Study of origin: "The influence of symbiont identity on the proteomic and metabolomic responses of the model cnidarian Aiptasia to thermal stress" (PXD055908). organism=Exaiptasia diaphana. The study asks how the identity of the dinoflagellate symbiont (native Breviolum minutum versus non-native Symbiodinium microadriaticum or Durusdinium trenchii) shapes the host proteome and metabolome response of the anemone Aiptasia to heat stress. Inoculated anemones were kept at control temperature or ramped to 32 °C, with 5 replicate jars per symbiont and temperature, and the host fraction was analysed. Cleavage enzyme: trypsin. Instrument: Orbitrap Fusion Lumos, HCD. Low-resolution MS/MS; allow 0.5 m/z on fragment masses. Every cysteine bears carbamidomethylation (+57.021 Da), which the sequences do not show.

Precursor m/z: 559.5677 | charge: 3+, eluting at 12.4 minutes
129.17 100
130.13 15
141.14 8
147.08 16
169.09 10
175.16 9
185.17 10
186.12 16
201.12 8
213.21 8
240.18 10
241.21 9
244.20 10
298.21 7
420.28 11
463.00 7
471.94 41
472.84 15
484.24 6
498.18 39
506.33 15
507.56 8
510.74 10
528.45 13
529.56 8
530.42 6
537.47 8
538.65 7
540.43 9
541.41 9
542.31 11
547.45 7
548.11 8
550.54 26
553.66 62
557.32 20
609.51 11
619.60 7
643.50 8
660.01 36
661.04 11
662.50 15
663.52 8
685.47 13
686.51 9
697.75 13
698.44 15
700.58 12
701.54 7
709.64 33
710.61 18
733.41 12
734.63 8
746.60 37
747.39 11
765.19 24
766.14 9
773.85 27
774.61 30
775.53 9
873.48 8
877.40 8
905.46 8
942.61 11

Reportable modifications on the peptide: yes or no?
No.

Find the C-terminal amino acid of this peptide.
Arginine, symbol R.

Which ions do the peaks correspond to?
175.16 -> y1 +R, 506.33 -> y4 +CGN, 643.50 -> y5 +H, 540.43 -> y8++ +ECF, 662.50 -> y10++ +ED, 697.75 -> y11++ +A, 746.60 -> y12++ +P, 498.18 -> y12+++, 186.12 -> b2 +GK, 553.66 -> precursor-H2O+++

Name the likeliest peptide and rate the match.
- GKPAEDECFHCGNR [confident]

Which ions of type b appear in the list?
b2.

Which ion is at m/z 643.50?
It is y5 at m/z 643.50: the last 5 residues (HCGNR), charge 1+.